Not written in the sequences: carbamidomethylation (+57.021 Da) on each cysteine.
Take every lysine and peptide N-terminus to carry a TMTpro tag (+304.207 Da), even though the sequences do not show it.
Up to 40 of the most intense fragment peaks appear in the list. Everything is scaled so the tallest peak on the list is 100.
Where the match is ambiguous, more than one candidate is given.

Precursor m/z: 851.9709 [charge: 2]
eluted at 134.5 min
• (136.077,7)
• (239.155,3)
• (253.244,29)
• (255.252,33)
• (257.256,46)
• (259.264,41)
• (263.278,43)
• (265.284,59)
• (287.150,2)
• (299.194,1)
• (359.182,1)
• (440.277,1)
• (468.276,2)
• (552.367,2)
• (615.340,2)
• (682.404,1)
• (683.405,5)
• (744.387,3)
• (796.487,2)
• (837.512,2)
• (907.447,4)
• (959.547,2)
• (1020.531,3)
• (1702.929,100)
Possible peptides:
1. YFEYIMTK (confidence 0.90)
Modifications: only the fixed ones; Chemical formula: C69[13C]14H125N11[15N]4O20S; Precursor neutral mass: 1701.927 Da; Order taken from the database: T7-K8
Peaks accounted for: 136.077 = imm. Y; 440.277 = a1; 468.276 = b1; 552.367 = y2; 615.340 = b2; 683.405 = y3; 744.387 = b3; 796.487 = y4; 907.447 = b4; 959.547 = y5; 1020.531 = b5; 1702.929 = p

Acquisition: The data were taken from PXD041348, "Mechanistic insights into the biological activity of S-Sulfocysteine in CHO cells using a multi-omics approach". In terms of species, the sample is from Cricetulus griseus. Sample conditions: run type: fraction series; strain: CHO-K1 GS; material: cells; extract: tryptic peptides, high pH reversed-phase fraction; fraction: fraction 4. Proteins were proteolysed with trypsin. Tandem mass spectra were obtained on timsTOF Pro.